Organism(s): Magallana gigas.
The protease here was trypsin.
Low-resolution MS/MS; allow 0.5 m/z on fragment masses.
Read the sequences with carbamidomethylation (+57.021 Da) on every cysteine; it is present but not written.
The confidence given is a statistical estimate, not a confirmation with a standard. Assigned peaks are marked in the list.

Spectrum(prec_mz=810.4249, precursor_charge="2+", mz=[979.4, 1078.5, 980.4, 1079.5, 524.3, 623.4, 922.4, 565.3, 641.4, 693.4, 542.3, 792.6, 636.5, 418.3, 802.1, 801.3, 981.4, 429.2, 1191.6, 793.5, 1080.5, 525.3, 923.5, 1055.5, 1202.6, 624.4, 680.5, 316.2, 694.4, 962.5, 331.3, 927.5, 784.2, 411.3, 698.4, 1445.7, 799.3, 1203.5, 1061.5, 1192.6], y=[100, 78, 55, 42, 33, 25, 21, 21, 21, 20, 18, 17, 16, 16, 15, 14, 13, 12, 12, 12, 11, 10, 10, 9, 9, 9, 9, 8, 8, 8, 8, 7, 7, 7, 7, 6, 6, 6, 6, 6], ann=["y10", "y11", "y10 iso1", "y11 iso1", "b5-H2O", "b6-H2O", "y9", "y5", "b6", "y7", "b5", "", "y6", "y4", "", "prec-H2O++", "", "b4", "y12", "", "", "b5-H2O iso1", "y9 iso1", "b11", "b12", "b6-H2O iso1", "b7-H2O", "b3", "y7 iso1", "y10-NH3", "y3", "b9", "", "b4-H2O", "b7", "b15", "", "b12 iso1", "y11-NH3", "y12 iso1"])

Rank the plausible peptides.
TVDLIVGNDGAFSGVR
Confidence in the match: firm
Not ruled out: none